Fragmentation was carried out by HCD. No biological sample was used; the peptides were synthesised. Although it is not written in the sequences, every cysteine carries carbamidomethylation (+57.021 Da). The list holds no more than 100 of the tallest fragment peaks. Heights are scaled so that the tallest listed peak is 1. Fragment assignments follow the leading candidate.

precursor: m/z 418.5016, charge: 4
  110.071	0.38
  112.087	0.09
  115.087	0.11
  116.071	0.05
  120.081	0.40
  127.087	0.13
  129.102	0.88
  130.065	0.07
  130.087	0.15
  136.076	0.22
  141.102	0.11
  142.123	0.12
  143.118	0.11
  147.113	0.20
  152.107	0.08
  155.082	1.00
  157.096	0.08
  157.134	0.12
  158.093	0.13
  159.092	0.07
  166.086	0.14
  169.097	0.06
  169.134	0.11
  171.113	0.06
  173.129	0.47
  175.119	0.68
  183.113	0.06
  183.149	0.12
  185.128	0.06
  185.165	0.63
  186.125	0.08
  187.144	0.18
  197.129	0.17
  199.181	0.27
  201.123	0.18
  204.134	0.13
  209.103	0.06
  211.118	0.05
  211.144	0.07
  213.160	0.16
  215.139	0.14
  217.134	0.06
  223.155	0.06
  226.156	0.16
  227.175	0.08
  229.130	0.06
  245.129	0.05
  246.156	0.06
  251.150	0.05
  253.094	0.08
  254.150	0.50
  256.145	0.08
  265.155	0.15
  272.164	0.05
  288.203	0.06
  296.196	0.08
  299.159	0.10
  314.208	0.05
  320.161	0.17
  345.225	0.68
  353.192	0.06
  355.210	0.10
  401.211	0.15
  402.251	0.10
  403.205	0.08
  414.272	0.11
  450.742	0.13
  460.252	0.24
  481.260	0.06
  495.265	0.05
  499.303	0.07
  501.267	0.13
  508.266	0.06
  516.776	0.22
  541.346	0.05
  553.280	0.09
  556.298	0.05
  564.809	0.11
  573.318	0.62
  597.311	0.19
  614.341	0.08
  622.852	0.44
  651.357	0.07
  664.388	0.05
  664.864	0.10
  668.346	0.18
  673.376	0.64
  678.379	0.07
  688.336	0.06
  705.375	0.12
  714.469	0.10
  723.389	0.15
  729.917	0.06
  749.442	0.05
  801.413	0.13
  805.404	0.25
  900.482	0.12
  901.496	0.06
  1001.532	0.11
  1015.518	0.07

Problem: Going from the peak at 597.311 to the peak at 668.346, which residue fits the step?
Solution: Gap 71.035: alanine (A), residue mass 71.037.

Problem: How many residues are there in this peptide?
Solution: 15 residues.

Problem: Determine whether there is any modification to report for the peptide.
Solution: No.

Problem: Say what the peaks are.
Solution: y1 +R (175.12), y2 +A (246.16), y3 +V (345.23), y4 +D (460.25), y5 +H (597.31), y5^2 (299.16), y6 +A (668.35), y7 +H (805.40), y7^2 (403.21), y8^2 +R (481.26), y9^2 +A (516.78), y10^2 +L (573.32), y11^2 +V (622.85), y12^2 +T (673.38), y13^2 +L (729.92), b2 +VL (213.16), y1-17 (158.09), y2-17 (229.13), y9-17 (1015.52), y9-17^2 (508.27), y10-17^2 (564.81), y11-17^2 (614.34), y12-17^2 (664.86), a2 (185.17), internal LTV-18 (296.20), internal LTV (314.21), imm H (110.07), imm R-17 (112.09)

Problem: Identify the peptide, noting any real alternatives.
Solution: VLLTVLARHAHDVAR
Conf.: 99%

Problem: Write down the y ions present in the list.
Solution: y1, y2, y3, y4, y5, y6, y7, y8, y9, y10, y11, y12 and y13.

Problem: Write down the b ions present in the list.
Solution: b2.